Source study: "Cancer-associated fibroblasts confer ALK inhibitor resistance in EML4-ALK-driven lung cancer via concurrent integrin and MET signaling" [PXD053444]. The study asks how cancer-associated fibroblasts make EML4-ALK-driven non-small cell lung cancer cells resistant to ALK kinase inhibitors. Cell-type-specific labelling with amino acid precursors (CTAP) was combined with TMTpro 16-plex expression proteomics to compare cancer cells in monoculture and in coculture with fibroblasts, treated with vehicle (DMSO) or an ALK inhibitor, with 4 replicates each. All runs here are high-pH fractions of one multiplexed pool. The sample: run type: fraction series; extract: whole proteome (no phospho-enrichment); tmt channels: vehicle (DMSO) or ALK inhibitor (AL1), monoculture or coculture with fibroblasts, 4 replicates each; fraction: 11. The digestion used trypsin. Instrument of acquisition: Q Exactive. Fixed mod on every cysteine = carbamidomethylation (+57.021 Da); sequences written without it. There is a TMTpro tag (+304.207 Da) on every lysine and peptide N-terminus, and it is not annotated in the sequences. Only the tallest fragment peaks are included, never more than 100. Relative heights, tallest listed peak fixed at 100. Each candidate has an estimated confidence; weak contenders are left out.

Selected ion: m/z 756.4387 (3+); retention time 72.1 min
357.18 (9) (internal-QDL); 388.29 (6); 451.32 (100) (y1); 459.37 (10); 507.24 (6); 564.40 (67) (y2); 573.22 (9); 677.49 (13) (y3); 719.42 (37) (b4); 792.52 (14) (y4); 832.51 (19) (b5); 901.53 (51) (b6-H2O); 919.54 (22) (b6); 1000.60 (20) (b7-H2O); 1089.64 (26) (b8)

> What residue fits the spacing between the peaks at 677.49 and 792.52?
The separation is 115.03, consistent with aspartate (D) at residue mass 115.03.

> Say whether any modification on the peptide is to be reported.
Nope.

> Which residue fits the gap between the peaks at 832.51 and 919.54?
With a residue mass of 87.03, serine (S) matches the gap of 87.03.

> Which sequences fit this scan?
DVTVLSVAEEQDLLK
Probability correct: 0.99

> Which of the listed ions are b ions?
b4, b5, b6 and b8.

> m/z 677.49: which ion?
The peak at m/z 677.49 comes from y3, that is, the last 3 residues (LLK), charge 1+.